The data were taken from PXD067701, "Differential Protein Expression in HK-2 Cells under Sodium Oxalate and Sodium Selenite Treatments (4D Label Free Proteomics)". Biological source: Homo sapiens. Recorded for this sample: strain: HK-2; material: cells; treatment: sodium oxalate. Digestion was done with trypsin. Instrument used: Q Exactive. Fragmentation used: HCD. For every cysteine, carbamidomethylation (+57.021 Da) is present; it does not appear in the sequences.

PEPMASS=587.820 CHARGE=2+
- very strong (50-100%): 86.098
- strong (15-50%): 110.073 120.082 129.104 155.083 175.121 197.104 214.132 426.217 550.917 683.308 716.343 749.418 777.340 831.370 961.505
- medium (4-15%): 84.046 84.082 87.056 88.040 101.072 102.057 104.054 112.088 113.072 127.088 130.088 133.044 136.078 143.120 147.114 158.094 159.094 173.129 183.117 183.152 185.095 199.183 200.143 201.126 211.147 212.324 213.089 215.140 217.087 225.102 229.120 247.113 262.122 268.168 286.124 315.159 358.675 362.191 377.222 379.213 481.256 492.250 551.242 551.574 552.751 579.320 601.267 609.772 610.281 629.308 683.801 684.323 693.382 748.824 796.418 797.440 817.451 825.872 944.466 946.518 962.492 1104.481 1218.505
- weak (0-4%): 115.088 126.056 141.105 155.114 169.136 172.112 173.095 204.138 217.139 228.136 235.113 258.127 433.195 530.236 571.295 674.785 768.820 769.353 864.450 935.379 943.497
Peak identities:
| m/z | ion |
|---|---|
| 86.098 | imm. L/I |
| 88.040 | imm. D |
| 112.088 | imm. R-NH3 |
| 120.082 | imm. F |
| 158.094 | y1-NH3+ |
| 159.094 | imm. W |
| 175.121 | y1+ |
| 197.104 | b2-NH3+ |
| 214.132 | b2+ |
| 362.191 | y3-NH3+ |
| 379.213 | y3+ |
| 426.217 | b4+ |
| 481.256 | y8++ |
| 492.250 | b9-NH3++ |
| 749.418 | y6+ |
| 796.418 | b7+ |
| 864.450 | y7+ |
| 943.497 | b8+ |
| 944.466 | y8-NH3+ |
| 961.505 | y8+ |
Top hit: GRPDWAIFGR
Certainty: 0.98
Mods: none; Chemical formula: C54H79N17O13; Calculated mass: 1173.6043 Da; Cleavages seen: 6 of 9; From protein: Supervillin (SVIL, O95425); Termini: one end was not made by the enzyme; Order not fixed by the main ion series: G1-R2, W5-I7